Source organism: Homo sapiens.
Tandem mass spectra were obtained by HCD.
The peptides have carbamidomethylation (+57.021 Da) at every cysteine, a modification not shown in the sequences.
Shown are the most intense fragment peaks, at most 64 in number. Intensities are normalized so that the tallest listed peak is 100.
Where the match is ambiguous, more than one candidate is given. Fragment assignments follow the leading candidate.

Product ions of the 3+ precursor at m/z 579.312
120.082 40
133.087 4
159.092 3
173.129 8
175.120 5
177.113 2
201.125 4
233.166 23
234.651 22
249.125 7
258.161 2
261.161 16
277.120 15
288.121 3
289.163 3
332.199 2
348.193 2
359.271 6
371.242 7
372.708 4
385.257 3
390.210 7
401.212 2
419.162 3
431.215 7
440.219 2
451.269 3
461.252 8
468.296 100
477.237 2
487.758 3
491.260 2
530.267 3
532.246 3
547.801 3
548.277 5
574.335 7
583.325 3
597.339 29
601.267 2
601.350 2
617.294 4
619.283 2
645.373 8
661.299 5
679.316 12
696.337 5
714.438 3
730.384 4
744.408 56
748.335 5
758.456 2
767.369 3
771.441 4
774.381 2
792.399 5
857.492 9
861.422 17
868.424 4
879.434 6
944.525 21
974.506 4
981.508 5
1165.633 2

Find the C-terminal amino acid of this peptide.
Arginine, written R.

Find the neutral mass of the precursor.
From (m/z − 1.00728) × 3 we get 1734.914 Da.

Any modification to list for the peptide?
No modification to report.

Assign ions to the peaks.
120.082,F immonium
173.129,internal-IS-CO
175.120,y1
201.125,internal-IS
233.166,a2
234.651,y4^2
249.125,internal-FE-CO
261.161,b2
277.120,internal-FE
288.121,internal-ATD
332.199,b3
348.193,internal-SIF
371.242,y3
372.708,y6^2
419.162,internal-ATDM
451.269,y4-NH3
468.296,y4
477.237,internal-SIFE
530.267,b5-H2O
548.277,b5
597.339,y5
661.299,b6-H2O
679.316,b6
744.408,y6
792.399,b7
857.492,y7
861.422,b8-H2O
879.434,b8
944.525,y8
974.506,b9-H2O

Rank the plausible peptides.
FLATDMISIFEPPVR (99%)

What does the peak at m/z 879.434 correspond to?
The signal at m/z 879.434 is annotated b8: the first 8 residues (FLATDMIS), charge 1+.

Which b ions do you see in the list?
b2, b3, b5, b6, b7 and b8.

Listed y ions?
y1, y3, y4, y5, y6, y7 and y8.

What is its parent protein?
EF-hand domain-containing protein 1 (EFHC1, Q5JVL4), residues 443 to 457.